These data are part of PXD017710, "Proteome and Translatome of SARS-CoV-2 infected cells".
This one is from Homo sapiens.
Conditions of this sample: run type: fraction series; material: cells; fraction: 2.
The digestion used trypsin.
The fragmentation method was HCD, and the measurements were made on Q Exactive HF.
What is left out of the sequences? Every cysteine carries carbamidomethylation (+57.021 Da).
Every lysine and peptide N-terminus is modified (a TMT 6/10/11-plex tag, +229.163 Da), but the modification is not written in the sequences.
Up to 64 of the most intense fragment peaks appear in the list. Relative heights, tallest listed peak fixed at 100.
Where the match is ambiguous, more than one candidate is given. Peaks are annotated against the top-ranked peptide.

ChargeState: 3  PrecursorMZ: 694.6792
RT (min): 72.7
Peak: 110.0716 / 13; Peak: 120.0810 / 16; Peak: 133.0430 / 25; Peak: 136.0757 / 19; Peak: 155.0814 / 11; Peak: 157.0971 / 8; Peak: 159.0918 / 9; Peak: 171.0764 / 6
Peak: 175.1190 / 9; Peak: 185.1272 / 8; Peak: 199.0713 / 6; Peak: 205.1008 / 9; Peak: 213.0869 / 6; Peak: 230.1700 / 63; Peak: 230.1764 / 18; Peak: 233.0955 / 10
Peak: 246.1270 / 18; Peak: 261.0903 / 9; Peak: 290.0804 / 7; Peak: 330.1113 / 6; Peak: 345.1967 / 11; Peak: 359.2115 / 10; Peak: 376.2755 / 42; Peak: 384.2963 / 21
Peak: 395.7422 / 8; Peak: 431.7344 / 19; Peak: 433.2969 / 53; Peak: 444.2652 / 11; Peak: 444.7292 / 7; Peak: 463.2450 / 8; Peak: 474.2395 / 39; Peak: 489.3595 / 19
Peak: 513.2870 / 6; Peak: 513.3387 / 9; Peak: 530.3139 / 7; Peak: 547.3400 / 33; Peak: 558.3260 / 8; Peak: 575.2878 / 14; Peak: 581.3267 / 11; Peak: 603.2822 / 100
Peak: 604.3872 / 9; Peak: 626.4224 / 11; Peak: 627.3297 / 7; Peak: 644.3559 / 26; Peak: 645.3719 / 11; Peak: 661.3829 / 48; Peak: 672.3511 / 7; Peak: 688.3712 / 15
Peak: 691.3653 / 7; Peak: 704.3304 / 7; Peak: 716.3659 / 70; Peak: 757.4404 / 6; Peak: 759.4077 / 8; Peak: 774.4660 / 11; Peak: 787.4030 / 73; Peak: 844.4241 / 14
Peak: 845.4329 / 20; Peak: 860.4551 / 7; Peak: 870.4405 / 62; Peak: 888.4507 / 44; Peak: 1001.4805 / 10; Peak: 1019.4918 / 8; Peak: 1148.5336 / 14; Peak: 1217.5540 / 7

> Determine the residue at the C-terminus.
K, lysine.

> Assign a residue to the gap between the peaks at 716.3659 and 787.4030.
The gap comes to 71.0371. The residue that fits is alanine (A), residue mass 71.0371.

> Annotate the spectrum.
y1 +K = 376.2755 | y2 +G = 433.2969 | y3 +N = 547.3400 | y4 +N = 661.3829 | y5 +I = 774.4660 | b1 +E = 359.2115 | b2 +D = 474.2395 | b3 +E = 603.2822 | b4 +I = 716.3659 | b5 +A = 787.4030 | b6 +T = 888.4507 | b7 +M = 1019.4918 | b8 +E = 1148.5336 | y3-NH3 = 530.3139 | y4-NH3 = 644.3559 | y5-NH3 = 757.4404 | b6-H2O = 870.4405 | b7-H2O = 1001.4805 | a3 = 575.2878 | a4 = 688.3712 | a5 = 759.4077 | a6 = 860.4551 | IA internal = 185.1272 | TM-CO internal = 205.1008 | TM internal = 233.0955 | ME internal = 261.0903 | EC internal = 290.0804 | imm(C(cam)) = 133.0430 | intact tag = 230.1700

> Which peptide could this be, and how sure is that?
EDEIATMECINNGK
Est. probability: 99%

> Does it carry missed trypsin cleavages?
None were missed.

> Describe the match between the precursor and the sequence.
-0.8 ppm, based on a calculated m/z of 694.6798.

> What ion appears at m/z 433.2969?
Peak m/z 433.2969 -> y2: the last 2 residues (GK), charge 1+.

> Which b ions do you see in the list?
b1, b2, b3, b4, b5, b6, b7 and b8.